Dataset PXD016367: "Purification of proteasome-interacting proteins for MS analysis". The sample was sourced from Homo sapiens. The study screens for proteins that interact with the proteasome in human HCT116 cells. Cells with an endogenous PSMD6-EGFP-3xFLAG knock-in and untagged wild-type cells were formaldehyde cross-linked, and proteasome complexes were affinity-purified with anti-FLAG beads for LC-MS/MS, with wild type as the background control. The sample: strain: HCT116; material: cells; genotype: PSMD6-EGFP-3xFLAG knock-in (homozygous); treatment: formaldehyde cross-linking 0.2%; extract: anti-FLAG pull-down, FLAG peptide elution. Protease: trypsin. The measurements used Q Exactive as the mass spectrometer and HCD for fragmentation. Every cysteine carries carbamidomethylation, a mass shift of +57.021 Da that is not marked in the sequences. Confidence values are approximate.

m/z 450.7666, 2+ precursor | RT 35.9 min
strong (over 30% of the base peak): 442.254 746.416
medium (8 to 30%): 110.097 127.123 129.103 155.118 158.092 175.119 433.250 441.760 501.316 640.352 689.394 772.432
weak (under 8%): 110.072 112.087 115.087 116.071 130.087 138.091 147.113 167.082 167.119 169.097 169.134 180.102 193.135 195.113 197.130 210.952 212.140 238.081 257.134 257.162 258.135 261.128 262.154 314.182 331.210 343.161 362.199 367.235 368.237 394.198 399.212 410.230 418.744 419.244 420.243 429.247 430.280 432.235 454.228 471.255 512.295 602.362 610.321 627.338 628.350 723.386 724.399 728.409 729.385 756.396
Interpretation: (+26.02)-KGSTAVGVR - probable, 90%
Monoisotopic mass: 899.5189 Da | Source protein: Proteasome subunit alpha type-7 (PSMA7, O14818) | Taxon: Homo sapiens | Residues the ladder does not order: G7-V8
Assignments: 175.119: y1, 331.210: y3, 430.280: y4, 501.316: y5, 602.362: y6, 689.394: y7, 746.416: y8, 155.118: b1, 212.140: b2, 471.255: b5, 158.092: y1-NH3, 257.162: y2-NH3, 728.409: y8-H2O, 729.385: y8-NH3, 195.113: b2-NH3, 454.228: b5-NH3, 610.321: b7-NH3, 127.123: a1, 441.760: prec-H2O++, 442.254: prec-NH3++, 112.087: immonium R-NH3